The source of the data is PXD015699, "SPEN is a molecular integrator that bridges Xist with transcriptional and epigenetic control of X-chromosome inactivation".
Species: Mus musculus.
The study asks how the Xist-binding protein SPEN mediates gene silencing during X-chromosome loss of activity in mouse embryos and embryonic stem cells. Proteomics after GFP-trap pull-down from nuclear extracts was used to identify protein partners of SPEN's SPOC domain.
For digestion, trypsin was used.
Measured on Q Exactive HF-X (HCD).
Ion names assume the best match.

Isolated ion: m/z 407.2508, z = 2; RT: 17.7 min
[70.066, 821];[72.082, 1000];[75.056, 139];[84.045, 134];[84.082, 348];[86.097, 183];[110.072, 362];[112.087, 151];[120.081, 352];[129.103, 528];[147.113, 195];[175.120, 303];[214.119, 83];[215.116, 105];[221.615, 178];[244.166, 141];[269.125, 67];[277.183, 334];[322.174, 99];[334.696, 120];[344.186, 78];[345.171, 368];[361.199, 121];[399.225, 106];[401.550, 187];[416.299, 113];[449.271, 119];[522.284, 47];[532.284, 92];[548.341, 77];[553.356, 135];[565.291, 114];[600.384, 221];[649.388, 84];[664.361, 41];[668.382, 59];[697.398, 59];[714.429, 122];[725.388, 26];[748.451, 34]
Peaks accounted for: y1 +K 147.113, y2 +P 244.166, y5 +SIR 600.384, y6 +N 714.429, b2 +VN 214.119, y1-H2O 129.103, y6-NH3 697.398, Imm-P 70.066, Imm-V 72.082, Imm-K-NH3 84.082, Imm-L/I 86.097, Imm-R-NH3 112.087
Possible identities:
1. VNSIRPK, high, 90%
Mods: none
Error: +0.3 ppm
Cleavages seen: 4 of 6
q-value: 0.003
From protein: G-patch domain and KOW motifs-containing protein (Gpkow, Q56A08)
Residues: 195-201
Taxon: Mus musculus
Measured neutral mass: 812.487 Da
Residues whose order the peaks leave open: S3-R5